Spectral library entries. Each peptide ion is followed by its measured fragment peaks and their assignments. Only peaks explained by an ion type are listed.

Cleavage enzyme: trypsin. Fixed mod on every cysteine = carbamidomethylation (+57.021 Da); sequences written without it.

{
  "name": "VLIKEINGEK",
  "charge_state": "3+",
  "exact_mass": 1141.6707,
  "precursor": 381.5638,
  "peaks": [[84.045,1384,"E-H2O immonium"],[84.081,3130,"K-NH3 immonium"],[86.097,9999,"L/I immonium"],[102.055,2837,"E immonium"],[129.102,6913,"y1-H2O"],[130.086,1045,"y1-NH3"],[147.112,2337,"y1"],[185.164,3476,"a2"],[213.158,914,"b2"],[333.175,468,"y3"],[355.270,561,"int. LIK"],[400.710,583,"y7-NH3++"],[409.222,1822,"y7++"],[447.219,500,"y4"],[465.764,1240,"y8++"],[522.310,691,"y9++"],[560.298,780,"y5"],[671.331,427,"y6-H2O"],[689.345,2142,"y6"],[817.438,1598,"y7"]]
}
Confidence in the match: 99%

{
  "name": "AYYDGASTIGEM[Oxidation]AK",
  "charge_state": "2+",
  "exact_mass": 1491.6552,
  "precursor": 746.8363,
  "peaks": [[129.102,5136,"y1-H2O"],[130.086,1166,"y1-NH3"],[136.075,9999,"Y immonium"],[147.113,2641,"y1"],[171.113,650,"int. IG"],[201.123,756,"y2-NH3"],[207.112,6576,"a2"],[215.139,1054,"int. TI"],[218.150,693,"y2"],[235.107,3832,"b2"],[244.093,679,"int. DGA"],[251.103,767,"int. YD-CO"],[279.098,843,"int. YD"],[336.116,1088,"int. YDG"],[365.185,922,"y3"],[487.251,1015,"y5-CH4SO"],[551.249,3045,"y5"],[600.338,573,"y6-CH4SO"],[664.335,1090,"y6"],[765.383,1171,"y7"],[852.411,2840,"y8"],[916.476,1078,"y10-CH4SO"],[923.452,803,"y9"],[963.444,789,"y10-NH3"],[980.468,2578,"y10"],[1031.503,1151,"y11-CH4SO"],[1095.491,2345,"y11"],[1194.565,700,"y12-CH4SO"],[1258.557,1301,"y12"]]
}
Confidence in the match: 99%

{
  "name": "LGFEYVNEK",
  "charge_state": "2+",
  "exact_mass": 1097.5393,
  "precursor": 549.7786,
  "peaks": [[84.045,368,"E-H2O immonium"],[84.081,1311,"K-NH3 immonium"],[86.097,9999,"L/I immonium"],[102.055,586,"E immonium"],[120.081,6054,"F immonium"],[129.102,3183,"y1-H2O"],[130.087,568,"y1-NH3"],[136.075,2303,"Y immonium"],[143.118,1387,"a2"],[147.113,1283,"y1"],[171.113,1889,"b2"],[177.103,463,"int. GF-CO"],[205.097,437,"int. GF"],[249.123,807,"int. FE-CO"],[258.144,330,"y2-H2O"],[276.156,301,"y2"],[277.119,696,"int. FE"],[318.180,325,"b3"],[373.171,319,"y3-NH3"],[390.197,1187,"y3"],[489.266,652,"y4"],[652.330,2228,"y5"],[763.361,261,"y6-H2O"],[781.372,1283,"y6"],[928.444,641,"y7"],[985.462,1763,"y8"]]
}
Confidence in the match: 99%